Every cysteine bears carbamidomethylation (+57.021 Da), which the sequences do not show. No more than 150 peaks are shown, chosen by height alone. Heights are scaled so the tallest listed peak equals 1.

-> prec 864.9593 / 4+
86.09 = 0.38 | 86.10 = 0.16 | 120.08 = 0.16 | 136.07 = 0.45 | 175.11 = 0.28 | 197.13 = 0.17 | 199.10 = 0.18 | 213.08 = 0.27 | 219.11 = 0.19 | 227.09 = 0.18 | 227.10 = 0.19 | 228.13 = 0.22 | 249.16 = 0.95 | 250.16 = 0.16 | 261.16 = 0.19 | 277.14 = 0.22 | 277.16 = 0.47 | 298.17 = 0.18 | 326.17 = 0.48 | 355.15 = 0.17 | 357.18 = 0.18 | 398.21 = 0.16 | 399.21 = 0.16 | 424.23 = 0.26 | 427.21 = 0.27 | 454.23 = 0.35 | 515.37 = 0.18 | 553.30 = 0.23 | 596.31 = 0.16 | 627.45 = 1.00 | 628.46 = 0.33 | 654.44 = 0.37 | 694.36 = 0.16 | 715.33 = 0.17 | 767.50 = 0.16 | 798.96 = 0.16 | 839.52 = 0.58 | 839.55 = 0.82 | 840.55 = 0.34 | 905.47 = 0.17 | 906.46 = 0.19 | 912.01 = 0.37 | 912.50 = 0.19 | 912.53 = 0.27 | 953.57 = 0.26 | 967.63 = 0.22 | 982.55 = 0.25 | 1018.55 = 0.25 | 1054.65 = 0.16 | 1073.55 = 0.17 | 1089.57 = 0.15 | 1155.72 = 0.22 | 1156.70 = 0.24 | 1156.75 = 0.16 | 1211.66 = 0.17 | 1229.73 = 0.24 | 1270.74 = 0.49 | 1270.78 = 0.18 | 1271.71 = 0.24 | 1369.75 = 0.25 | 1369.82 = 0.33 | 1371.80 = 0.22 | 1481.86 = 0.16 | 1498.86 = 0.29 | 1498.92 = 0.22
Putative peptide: YLFAVTGNGLANQGNNPEVQVDTSKPDILILR - 90%
PTMs: none
Elemental formula: C153H246N42O49
Monoisotopic mass: 3455.8049 Da
Error: +0.9 ppm
Intensity explained: 44%
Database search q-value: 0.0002
Protein: Glypican-4 (GPC4, O75487)
Species: Homo sapiens
Precursor neutral mass: 3455.808 Da
Residues the ladder does not order: Y1-L2, A4-N16, P17-E18, V19-Q20, P26-D27, I28-R32
Peak identities:
  627.45 y5
  839.55 y7
  967.63 y8
  1054.65 y9
  1155.72 y10
  1270.74 y11
  1369.82 y12
  798.96 y14²⁺
  912.01 y16²⁺
  277.16 b2
  424.23 b3
  1018.55 b10-H2O
  1089.57 b11-H2O
  249.16 a2
  357.18 int EVQ
  454.23 int PEVQ
  86.10 immonium L/I
  136.07 immonium Y
  250.16 a2 isotope
  628.46 y5 isotope
  840.55 y7 isotope

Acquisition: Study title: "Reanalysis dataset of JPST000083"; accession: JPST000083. Organism(s): Homo sapiens. iPSC protein digest analysed without prefractionation on a two-meter monolithic silica C18 capillary column coupled to a TripleTOF 5600; data searched with ProteinPilot, X!Tandem and Comet against UniProt/Swiss-Prot human. Experimental condition: strain: 414C2 induced pluripotent stem cell line; material: cells. Proteins were subjected to digestion with trypsin. Mass spectrometer: TripleTOF 5600.